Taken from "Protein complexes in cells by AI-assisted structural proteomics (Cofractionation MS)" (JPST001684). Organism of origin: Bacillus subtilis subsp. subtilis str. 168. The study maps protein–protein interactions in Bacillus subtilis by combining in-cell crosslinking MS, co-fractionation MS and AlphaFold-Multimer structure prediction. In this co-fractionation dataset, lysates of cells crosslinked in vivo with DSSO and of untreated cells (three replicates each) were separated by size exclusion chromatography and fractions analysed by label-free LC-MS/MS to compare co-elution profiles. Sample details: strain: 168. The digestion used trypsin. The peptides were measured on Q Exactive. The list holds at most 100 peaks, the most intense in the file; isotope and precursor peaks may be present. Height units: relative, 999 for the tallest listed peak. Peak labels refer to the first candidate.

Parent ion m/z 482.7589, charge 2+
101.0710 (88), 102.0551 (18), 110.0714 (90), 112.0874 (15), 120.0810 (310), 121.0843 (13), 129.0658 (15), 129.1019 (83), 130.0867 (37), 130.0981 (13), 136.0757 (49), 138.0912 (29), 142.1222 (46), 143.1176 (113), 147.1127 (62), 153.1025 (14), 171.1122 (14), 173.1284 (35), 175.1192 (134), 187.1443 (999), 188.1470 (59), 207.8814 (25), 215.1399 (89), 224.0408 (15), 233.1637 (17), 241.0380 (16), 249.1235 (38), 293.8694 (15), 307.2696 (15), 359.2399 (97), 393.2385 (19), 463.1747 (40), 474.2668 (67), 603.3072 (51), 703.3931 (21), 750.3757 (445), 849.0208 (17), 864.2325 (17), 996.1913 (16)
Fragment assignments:
- y1, 175.1192
- y3, 359.2399
- y4, 474.2668
- y5, 603.3072
- y6, 750.3757
- b2, 215.1399
- a2, 187.1443
- imm E, 102.0551
- imm R-NH3, 112.0874
- imm F, 120.0810
- imm F M+1, 121.0843
- a2 M+1, 188.1470
Ranked matches:
1) TIFEDAIR: high
Modifications: none
Molecular formula: C43H69N11O14
Explained intensity: 71%
Bonds covered: 5 of 7
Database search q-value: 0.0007
Taxon: Bacillus subtilis